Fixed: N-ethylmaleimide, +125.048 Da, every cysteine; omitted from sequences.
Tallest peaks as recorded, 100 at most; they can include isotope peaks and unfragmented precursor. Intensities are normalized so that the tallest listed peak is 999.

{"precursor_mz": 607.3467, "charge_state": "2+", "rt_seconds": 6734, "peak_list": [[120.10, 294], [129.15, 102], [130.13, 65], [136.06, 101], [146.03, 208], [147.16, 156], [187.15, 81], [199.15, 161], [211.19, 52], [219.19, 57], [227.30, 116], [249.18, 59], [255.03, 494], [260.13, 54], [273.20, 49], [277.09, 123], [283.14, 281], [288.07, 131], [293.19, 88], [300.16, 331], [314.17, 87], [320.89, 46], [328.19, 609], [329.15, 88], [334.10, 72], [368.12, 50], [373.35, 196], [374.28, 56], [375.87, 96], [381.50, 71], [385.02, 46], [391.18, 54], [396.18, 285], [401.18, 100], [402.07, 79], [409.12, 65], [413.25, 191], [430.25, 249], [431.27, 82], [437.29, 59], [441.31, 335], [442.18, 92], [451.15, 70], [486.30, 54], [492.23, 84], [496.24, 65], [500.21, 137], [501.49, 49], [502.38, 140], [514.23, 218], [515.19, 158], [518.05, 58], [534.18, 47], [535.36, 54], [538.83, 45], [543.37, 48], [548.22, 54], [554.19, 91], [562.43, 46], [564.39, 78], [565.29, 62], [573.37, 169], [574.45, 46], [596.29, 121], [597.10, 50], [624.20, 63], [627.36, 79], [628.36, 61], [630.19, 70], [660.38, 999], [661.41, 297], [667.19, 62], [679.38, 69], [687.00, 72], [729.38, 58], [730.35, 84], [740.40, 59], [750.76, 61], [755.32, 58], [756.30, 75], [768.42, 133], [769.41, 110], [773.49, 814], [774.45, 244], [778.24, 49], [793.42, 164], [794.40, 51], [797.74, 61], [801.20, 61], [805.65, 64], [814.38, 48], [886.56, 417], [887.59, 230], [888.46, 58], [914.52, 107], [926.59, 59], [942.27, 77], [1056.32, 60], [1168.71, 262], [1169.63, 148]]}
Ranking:
* CVLLSAELLK | 0.75
* CVLLSAEILK | 0.25
The sequence fits with Ile and with Leu.
Measured neutral mass: 1212.679 Da
Matched peaks under the best match:
- 129.15: y1-18
- 147.16: y1
- 260.13: y2
- 300.16: a2
- 328.19: b2
- 373.35: y3
- 374.28: y3 iso1
- 413.25: a3
- 441.31: b3
- 442.18: b3 iso1
- 502.38: y4
- 554.19: b4
- 573.37: y5
- 574.45: y5 iso1
- 660.38: y6
- 661.41: y6 iso1
- 773.49: y7
- 774.45: y7 iso1
- 886.56: y8
- 887.59: y8 iso1

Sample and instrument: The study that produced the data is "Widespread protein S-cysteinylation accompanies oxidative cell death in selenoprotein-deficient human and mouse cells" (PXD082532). Species in the dataset: Homo sapiens and Mus musculus. The study asks whether disrupting selenocysteine metabolism upstream of GPX4 drives oxidative cell death, measuring protein S-cysteinylation. PSTK-knockout human HT-1080 cells and Txnrd1-knockout mouse Pfa1 cells were treated with or without buthionine sulfoximine to deplete glutathione, in the presence of liproxstatin-1, and cysteinylated, NEM-capped and unmodified cysteines were quantified in the same run. Experimental condition: extract: in-gel tryptic digest. Proteolysis: trypsin. Instrument: Orbitrap Fusion Lumos (fragmentation by HCD). MS2 resolution: low (0.5 m/z tolerance).